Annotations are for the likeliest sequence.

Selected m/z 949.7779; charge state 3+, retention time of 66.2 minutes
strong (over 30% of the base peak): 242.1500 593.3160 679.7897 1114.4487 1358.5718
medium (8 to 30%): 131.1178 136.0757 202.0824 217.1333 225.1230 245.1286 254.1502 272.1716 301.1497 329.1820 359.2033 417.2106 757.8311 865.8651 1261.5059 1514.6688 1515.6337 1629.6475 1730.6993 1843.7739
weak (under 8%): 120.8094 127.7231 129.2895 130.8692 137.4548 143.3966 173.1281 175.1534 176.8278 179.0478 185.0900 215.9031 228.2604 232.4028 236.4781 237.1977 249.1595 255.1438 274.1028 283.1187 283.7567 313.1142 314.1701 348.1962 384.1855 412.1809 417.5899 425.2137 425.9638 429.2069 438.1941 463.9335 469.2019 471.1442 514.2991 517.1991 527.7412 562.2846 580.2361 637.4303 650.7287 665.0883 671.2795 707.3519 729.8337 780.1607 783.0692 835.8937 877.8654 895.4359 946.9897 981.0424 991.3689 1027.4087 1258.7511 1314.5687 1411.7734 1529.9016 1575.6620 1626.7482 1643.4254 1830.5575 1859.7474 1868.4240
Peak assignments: y2 272.1716, y3 359.2033, y5 593.3160, y6 707.3519, y8 1027.4087, y9 1114.4487, y10 1261.5059, y11 1358.5718, y11(2+) 679.7897, y13 1514.6688, y13(2+) 757.8311, y15(2+) 865.8651, b2 242.1500, b3 329.1820, y2-NH3 255.1438, y11-NH3(2+) 671.2795, b2-NH3 225.1230, b4-H2O 425.2137, internal SP 185.0900, internal SN 202.0824, internal PF-CO 217.1333, internal PF 245.1286, internal GVP 254.1502, internal TDG 274.1028, internal SNV 301.1497, internal QSNV 429.2069, immonium Y 136.0757
Candidate peptides:
1. IQSNVEGLYLTDGVPFSC[+57.0215]C[+57.0215]NPHSPR - secure, 99%
Bond coverage: 12 of 24
Measured neutral mass: 2846.312 Da
Stretches of unproven order: I1-Q2, N4-L10, T11-D12, G13-V14, P21-H22, P24-R25

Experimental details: Species sampled: Homo sapiens. Sample details: clinical group: histologically normal; time: adult; material: retina; extract: basic reversed-phase peptide fractionation; method: basic reversed-phase fractionation, LTQ Orbitrap Elite; fraction: 17. The protein sample was treated with trypsin for digestion. The fragmentation method was HCD.